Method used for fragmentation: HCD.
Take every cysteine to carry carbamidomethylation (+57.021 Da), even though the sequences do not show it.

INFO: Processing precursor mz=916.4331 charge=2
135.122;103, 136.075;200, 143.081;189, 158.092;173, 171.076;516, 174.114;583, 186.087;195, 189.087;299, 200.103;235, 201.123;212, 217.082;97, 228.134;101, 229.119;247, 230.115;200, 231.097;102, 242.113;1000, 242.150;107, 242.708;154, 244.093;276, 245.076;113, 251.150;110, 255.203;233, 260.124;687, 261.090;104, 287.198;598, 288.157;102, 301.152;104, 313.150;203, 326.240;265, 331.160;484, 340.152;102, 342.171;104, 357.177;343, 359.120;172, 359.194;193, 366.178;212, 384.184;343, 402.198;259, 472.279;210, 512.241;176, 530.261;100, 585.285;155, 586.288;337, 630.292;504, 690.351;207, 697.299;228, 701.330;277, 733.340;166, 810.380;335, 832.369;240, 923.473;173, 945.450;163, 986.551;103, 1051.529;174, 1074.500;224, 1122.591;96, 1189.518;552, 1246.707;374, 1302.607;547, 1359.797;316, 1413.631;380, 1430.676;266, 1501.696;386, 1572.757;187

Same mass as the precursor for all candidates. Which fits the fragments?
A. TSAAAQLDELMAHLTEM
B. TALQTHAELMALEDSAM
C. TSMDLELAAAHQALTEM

TSAAAQLDELMAHLTEM, option A.

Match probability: 99%
Marked peaks:
  630.29 y5
  701.33 y6 +A
  832.37 y7 +M
  945.45 y8 +L
  1074.50 y9 +E
  1189.52 y10 +D
  1302.61 y11 +L
  1430.68 y12 +Q
  1501.70 y13 +A
  1572.76 y14 +A
  189.09 b2 +TS
  260.12 b3 +A
  331.16 b4 +A
  402.20 b5 +A
  530.26 b6 +Q
  261.09 y2-H2O
  1413.63 y12-NH3
  171.08 b2-H2O
  242.11 b3-H2O
  313.15 b4-H2O
  384.18 b5-H2O
  512.24 b6-H2O
  143.08 int AA
  200.10 int AQ
  201.12 int LD-CO
  217.08 int DE-CO
  229.12 int LD
  230.12 int SAA
  231.10 int TE
  242.15 int QL
  245.08 int DE
  251.15 int HL
  301.15 int SAAA
  357.18 int QLD